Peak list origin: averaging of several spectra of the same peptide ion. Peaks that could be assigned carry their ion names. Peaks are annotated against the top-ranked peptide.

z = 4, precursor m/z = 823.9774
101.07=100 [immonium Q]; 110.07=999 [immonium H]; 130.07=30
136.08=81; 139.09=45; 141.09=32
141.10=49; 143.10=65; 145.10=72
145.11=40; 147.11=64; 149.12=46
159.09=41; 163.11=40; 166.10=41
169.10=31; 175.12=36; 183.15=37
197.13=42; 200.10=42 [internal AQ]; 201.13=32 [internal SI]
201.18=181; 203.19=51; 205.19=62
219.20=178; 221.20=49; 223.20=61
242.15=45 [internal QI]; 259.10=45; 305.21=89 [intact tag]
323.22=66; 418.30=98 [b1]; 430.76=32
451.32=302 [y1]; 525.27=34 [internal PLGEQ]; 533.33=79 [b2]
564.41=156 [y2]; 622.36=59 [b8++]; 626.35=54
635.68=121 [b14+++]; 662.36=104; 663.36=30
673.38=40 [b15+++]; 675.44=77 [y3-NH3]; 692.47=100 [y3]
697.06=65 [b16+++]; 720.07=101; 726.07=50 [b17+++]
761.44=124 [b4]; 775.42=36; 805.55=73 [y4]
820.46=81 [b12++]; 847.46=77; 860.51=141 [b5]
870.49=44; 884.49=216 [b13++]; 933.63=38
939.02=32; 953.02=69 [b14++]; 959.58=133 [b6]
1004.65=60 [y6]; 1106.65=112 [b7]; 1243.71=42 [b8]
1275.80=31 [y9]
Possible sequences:
1. (+304.21)-IDEVVVFHPLGEQHIASIAQIQLK(+304.21), probability 99%
Theoretical neutral mass: 3291.8805 Da
From protein: Chaperone protein ClpB (clpB, P63284)
Protein positions: 757-780
Organism: Escherichia coli
Order not shown by the fragments: E3-V4, P9-E12, A19-Q20

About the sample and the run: Taxon: Escherichia coli. Fragmentation was done with HCD.